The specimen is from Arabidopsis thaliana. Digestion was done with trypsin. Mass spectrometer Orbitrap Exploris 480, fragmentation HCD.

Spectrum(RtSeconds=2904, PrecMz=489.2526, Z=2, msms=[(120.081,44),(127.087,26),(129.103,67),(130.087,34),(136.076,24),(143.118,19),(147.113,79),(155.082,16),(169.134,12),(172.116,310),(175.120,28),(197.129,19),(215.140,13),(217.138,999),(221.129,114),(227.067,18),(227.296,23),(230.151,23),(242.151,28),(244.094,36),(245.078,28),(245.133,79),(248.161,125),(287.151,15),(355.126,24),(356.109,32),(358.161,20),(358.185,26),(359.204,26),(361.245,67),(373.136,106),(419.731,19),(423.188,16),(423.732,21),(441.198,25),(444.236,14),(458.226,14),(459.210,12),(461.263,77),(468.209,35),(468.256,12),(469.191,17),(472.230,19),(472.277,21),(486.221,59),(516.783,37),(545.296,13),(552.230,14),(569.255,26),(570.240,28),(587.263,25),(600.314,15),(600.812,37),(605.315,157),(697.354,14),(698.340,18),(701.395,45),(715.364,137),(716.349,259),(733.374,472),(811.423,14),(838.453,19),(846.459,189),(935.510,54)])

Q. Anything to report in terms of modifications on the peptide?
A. No, nothing to report.

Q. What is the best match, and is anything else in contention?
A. MIQDELTK, very strong, 99%

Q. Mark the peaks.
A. 129.10 y1-H2O; 130.09 y1-NH3; 147.11 y1; 197.13 internal LT-H2O; 215.14 internal LT; 217.14 a2; 227.07 internal DE-H2O; 230.15 y2-H2O; 242.15 internal IQ; 244.09 internal QD; 245.08 internal DE; 245.13 b2; 248.16 y2; 355.13 internal QDE-H2O; 358.16 internal DEL; 358.19 y6-H2O(2+); 361.25 y3; 373.14 internal QDE; 423.73 y7(2+); 459.21 internal DELT; 472.28 y4-H2O; 486.22 internal IQDE; 605.32 y5; 715.36 y6-H2O; 716.35 y6-NH3; 733.37 y6; 846.46 y7

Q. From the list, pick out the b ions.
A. b2.